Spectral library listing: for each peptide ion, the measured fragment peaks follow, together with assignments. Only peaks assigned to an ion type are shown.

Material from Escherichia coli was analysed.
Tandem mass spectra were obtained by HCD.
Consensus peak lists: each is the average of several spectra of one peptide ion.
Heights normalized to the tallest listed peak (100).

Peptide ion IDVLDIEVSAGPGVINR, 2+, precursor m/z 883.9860
870.484 -> 100 y9
1098.594 -> 85 y11
712.414 -> 74 y7
969.552 -> 64 y10
1326.708 -> 46 y13
556.301 -> 45 b5
783.450 -> 40 y8
655.391 -> 35 y6
1211.679 -> 31 y12
443.214 -> 28 internal-DVLD
457.231 -> 25 internal-DIEV
215.140 -> 19 internal-IE-28
175.120 -> 19 y1
402.247 -> 18 y3
784.444 -> 17 y8 M+1
201.124 -> 15 a2
358.162 -> 14 internal-DIE
669.383 -> 14 b6
212.104 -> 14 internal-GPG
1439.784 -> 12 y14
538.290 -> 11 b5-18
656.385 -> 11 y6 M+1
289.163 -> 11 y2
441.270 -> 11 b4
215.104 -> 10 internal-DV
798.427 -> 10 b7
1080.575 -> 10 y11-18
471.247 -> 9 internal-LDIE
243.135 -> 9 internal-IE
528.304 -> 9 a5
211.109 -> 8 b2-18
226.120 -> 7 internal-AGP
413.277 -> 7 a4
852.478 -> 7 y9-18
187.109 -> 7 internal-VS
Match confidence: very high, 99%

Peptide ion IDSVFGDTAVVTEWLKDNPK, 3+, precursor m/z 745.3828
229.119 -> 100 b2
1229.658 -> 94 y10
1130.589 -> 91 y9
298.141 -> 87 b3-18
316.151 -> 62 b3
120.081 -> 56 Imm-F
201.124 -> 49 a2
910.469 -> 47 y16(2+)
159.114 -> 47 internal-SV-28
1328.726 -> 40 y11
900.498 -> 37 y7
244.167 -> 34 y2
601.333 -> 33 y5
836.934 -> 32 y15(2+)
284.125 -> 28 internal-DSV-18
1029.540 -> 27 y8
320.125 -> 27 internal-FGD
714.418 -> 25 y6
345.142 -> 24 internal-GDTA
327.132 -> 21 internal-DNP
473.237 -> 20 y4
397.209 -> 20 b4-18
358.211 -> 18 y3
1399.765 -> 18 y12
129.103 -> 17 y1-18
187.109 -> 16 internal-SV
302.136 -> 16 internal-DSV
272.161 -> 16 internal-TAV
274.104 -> 14 internal-GDT
750.909 -> 14 y13(2+)
203.067 -> 12 internal-DS
421.172 -> 11 internal-FGDT
615.332 -> 11 y10(2+)
664.867 -> 11 y11(2+)
159.092 -> 11 Imm-W
173.093 -> 11 internal-TA
256.094 -> 10 internal-GDT-18
700.385 -> 9 y12(2+)
1003.517 -> 9 y18(2+)
147.113 -> 9 y1
1672.863 -> 8 y15
1212.639 -> 8 y10-17
1113.569 -> 8 y9-17
872.456 -> 8 b16-18(2+)
419.194 -> 8 internal-VFGD
808.423 -> 8 y14(2+)
288.120 -> 8 internal-DTA
1500.811 -> 8 y13
Match confidence: very high, 99%